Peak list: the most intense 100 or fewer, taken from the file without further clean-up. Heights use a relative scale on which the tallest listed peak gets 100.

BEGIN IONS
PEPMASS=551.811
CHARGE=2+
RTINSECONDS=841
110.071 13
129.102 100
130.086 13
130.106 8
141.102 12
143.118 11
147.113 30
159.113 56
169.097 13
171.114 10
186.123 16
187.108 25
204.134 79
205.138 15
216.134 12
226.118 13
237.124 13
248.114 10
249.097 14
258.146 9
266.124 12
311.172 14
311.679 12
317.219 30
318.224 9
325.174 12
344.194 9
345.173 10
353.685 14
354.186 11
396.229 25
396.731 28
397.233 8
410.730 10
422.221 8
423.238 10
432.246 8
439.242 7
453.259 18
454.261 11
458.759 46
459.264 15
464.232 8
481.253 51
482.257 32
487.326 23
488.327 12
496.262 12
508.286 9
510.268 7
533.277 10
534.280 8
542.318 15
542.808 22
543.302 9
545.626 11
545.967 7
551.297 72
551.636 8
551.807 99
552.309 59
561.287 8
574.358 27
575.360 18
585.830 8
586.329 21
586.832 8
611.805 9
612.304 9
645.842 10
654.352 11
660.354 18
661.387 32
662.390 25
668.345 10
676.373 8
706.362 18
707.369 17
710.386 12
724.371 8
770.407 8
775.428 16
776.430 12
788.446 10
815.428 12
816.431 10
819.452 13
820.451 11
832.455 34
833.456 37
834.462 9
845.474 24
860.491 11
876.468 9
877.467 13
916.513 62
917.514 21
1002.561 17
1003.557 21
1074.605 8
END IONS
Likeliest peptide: SVAGKVEGLDK (99%)
Molecular formula: C47H83N13O17 | Calculated monoisotopic mass: 1101.6030 Da | Share of listed intensity explained: 37% | Bonds covered: 8 of 10 | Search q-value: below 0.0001
Fragment annotation: y1 (147.113) | y4 (432.246) | y5 (561.287) | y6 (660.354) | y7 (788.446) | y8 (845.474) | y8²⁺ (423.238) | y9 (916.513) | y9²⁺ (458.759) | y10²⁺ (508.286) | b2 (187.108) | b3 (258.146) | y1-H2O (129.102) | y1-NH3 (130.086) | b2-H2O (169.097) | b7-NH3 (654.352) | b8-H2O (710.386) | a2 (159.113) | precursor-H2O²⁺ (542.808) | precursor-NH3²⁺ (543.302) | precursor²⁺ (551.807) | y1-H2O iso1 (130.106) | y9²⁺ iso1 (459.264) | precursor²⁺ iso1 (552.309) | y9 iso1 (917.514)
Looks chimeric with: SKQHPAGLGNSSGLIGK, charge 3, m/z 550.97; its peaks: y2 (204.134) | b2 (216.134) | y3 (317.219) | b3 (344.194) | b4 (481.253) | y5 (487.326) | y6 (574.358) | y7 (661.387) | b7 (706.362) | y8 (775.428) | b8 (819.452) | y9 (832.455) | b9 (876.468) | y11 (1002.561)

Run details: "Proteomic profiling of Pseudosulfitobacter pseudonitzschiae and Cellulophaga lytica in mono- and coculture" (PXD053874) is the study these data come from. Species listed for the study: Cellulophaga lytica and Pseudosulfitobacter pseudonitzschiae. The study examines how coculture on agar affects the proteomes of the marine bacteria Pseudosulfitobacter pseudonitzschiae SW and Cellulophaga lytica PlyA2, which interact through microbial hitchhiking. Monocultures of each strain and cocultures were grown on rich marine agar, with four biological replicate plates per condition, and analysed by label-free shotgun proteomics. Experimental condition: material: cells from agar colonies; medium: RMAR agar (1.2% agar). Enzyme: trypsin. These are HCD spectra acquired on Orbitrap Exploris 480.